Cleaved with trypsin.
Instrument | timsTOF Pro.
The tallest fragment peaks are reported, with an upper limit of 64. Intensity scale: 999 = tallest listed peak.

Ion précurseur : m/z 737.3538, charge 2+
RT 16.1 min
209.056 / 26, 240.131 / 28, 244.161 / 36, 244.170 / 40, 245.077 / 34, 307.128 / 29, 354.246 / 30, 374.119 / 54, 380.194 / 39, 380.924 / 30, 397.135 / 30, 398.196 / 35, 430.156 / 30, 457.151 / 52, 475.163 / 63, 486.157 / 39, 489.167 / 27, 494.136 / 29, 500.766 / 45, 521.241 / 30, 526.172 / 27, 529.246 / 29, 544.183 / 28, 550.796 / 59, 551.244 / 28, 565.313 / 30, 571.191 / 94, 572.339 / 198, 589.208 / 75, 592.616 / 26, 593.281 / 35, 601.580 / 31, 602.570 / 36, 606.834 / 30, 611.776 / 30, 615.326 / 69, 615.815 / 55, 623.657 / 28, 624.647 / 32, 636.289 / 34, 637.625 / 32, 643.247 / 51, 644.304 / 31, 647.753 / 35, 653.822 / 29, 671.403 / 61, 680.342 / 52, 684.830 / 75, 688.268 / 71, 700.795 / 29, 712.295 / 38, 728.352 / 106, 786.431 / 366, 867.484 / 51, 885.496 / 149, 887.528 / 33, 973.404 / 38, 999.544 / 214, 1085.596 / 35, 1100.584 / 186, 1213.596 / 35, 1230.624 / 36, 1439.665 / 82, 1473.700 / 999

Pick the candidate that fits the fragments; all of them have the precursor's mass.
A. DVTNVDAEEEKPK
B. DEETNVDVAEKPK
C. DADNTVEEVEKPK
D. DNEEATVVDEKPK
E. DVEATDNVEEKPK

DEETNVDVAEKPK, labeled B. Matched b and y ions by option: 3 for A, 15 for B, 2 for C, 2 for D and 2 for E.

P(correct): 99%
Interpreted peaks:
244.170,y2
245.077,b2
354.246,y3-H2O
374.119,b3
457.151,b4-H2O
475.163,b4
550.796,y10^2+
571.191,b5-H2O
572.339,y5
589.208,b5
615.326,y11^2+
671.403,y6
688.268,b6
728.352,precursor-H2O^2+
786.431,y7
867.484,y8-H2O
885.496,y8
973.404,b9
999.544,y9
1100.584,y10
1473.700,precursor